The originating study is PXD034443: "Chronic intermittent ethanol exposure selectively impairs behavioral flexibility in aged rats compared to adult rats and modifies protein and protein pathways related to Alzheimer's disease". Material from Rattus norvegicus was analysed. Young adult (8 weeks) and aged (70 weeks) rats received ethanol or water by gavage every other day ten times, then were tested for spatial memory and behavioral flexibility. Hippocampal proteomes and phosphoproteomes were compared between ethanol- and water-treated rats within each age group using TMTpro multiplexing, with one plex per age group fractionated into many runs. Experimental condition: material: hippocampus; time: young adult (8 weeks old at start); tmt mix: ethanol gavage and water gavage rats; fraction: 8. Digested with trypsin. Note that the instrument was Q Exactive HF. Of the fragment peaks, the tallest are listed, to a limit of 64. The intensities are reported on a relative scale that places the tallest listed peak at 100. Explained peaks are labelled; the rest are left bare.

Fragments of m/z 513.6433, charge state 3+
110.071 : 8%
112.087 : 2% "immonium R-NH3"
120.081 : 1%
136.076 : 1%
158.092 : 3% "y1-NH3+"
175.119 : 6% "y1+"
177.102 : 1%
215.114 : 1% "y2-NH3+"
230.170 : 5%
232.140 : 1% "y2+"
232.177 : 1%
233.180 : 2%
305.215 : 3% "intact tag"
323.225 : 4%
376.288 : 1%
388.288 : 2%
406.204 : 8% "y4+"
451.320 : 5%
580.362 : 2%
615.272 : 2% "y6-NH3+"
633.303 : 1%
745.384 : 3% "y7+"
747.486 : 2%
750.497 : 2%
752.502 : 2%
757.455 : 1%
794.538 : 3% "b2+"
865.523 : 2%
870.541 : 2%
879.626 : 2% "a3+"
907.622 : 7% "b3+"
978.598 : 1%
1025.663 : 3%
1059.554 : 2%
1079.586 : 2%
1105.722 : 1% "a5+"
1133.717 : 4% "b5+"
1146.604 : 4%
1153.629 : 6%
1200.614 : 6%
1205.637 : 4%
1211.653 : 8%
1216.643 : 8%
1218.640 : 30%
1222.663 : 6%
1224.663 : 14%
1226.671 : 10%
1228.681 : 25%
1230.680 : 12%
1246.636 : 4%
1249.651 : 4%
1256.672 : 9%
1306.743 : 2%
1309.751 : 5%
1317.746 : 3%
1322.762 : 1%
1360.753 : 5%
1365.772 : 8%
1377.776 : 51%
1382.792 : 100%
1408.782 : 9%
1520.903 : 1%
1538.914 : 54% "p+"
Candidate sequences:
* (tmtpro)-GK(tmtpro)LPESSGR [0.90]
Modifications: a TMTpro tag on the N-terminus and a TMTpro tag on K2
Calculated monoisotopic mass: 1537.9073 Da
Share of listed intensity explained: 20%
Cleavages seen: 5 of 8
Stretches of unproven order: G1-K2, P4-E5